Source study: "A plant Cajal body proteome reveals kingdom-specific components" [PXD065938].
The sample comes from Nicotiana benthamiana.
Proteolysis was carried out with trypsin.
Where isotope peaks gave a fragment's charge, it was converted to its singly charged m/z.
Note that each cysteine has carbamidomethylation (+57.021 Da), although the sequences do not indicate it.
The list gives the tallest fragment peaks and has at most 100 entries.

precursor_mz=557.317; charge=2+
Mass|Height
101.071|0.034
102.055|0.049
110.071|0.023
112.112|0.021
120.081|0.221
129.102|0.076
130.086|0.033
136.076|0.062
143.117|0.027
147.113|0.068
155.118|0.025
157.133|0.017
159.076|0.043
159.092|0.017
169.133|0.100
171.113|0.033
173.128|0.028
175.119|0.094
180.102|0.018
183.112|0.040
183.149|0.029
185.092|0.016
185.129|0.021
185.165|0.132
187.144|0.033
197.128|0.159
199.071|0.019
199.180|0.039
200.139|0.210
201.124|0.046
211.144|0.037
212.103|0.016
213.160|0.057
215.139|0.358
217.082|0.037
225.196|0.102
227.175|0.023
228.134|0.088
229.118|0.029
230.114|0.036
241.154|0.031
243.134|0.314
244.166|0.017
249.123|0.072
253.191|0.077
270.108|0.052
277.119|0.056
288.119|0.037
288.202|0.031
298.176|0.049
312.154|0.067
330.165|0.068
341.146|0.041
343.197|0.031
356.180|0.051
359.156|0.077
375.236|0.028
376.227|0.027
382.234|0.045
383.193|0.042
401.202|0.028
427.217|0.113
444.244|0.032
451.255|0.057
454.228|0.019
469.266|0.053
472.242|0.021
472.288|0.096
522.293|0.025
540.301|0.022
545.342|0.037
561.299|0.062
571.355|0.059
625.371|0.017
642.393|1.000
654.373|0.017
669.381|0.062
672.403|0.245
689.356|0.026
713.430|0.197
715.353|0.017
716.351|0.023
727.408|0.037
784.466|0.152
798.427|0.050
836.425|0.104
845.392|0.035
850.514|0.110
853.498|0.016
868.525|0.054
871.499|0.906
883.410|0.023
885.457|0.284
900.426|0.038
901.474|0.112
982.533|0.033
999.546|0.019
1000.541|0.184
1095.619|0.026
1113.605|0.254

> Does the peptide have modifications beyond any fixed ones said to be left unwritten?
No.

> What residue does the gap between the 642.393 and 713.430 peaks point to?
Between the peaks lies a gap of 71.037, matching alanine (A), for which the residue mass is 71.037.

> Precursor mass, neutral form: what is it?
M = (m/z − 1.00728) × 2 = 1112.619 Da.

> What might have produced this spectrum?
IESAAPGIISR
How sure: 0.99

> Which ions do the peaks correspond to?
y1+ = 175.119, y3+ = 375.236, y5+ = 545.342, y6+ = 642.393, y7+ = 713.430, y8+ = 784.466, y9+ = 871.499, y10+ = 1000.541, b2+ = 243.134, b3+ = 330.165, b4+ = 401.202, b5+ = 472.242, y6-NH3+ = 625.371, y10-H2O+ = 982.533, b3-H2O+ = 312.154, b4-H2O+ = 383.193, b5-H2O+ = 454.228, a2+ = 215.139, a5+ = 444.244, internal GI-CO = 143.117, internal SA = 159.076, internal GI = 171.113, internal IS-CO = 173.128, internal IS-H2O = 183.112, internal ES-H2O = 199.071, internal II-CO = 199.180, internal IS = 201.124, internal SAA-H2O = 212.103, internal ES = 217.082, internal II = 227.175, internal SAA = 230.114, internal ESA-H2O = 270.108, internal ESA = 288.119, internal ESAA = 359.156, Imm-E = 102.055

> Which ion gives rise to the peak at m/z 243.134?
The peak at m/z 243.134 belongs to b2+, i.e. the first 2 residues (IE), charge 1+.

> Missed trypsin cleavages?
It has none.

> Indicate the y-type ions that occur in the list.
y1, y3, y5, y6, y7, y8, y9 and y10.